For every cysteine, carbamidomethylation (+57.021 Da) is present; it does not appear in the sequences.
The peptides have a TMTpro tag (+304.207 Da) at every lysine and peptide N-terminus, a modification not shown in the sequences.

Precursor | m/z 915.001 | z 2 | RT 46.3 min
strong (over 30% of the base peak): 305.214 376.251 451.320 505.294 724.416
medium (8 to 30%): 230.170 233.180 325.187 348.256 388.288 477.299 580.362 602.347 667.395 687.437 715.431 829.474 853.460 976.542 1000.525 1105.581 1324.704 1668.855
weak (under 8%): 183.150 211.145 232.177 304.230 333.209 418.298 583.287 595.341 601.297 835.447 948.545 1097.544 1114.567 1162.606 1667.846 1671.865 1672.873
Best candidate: AEPLNFEGSEK - 99%
Molecular formula: C69[13C]14H131N15[15N]4O26
Monoisotopic mass: 1827.9864 Da
Explained intensity: 85%
Measured neutral mass: 1827.987 Da
Order not fixed by the main ion series: none
Fragment matches: y1 (451.320); y2 (580.362); y3 (667.395); y4 (724.416); y5 (853.460); y6 (1000.525); y7 (1114.567); y9 (1324.704); b1 (376.251); b2 (505.294); b3 (602.347); b4 (715.431); b5 (829.474); b6 (976.542); b7 (1105.581); b8 (1162.606); y5-H2O (835.447); y7-NH3 (1097.544); a1 (348.256); a2 (477.299); a4 (687.437); a6 (948.545); PL-CO internal (183.150); PL internal (211.145); PLN internal (325.187); PLNFE internal (601.297); whole tag (305.214)

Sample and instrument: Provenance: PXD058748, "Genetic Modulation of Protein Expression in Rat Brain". Sample source (organism): Rattus norvegicus. Recorded for this sample: material: whole brain. Proteins were proteolysed with trypsin. Recorded with HCD fragmentation (instrument: Orbitrap Fusion).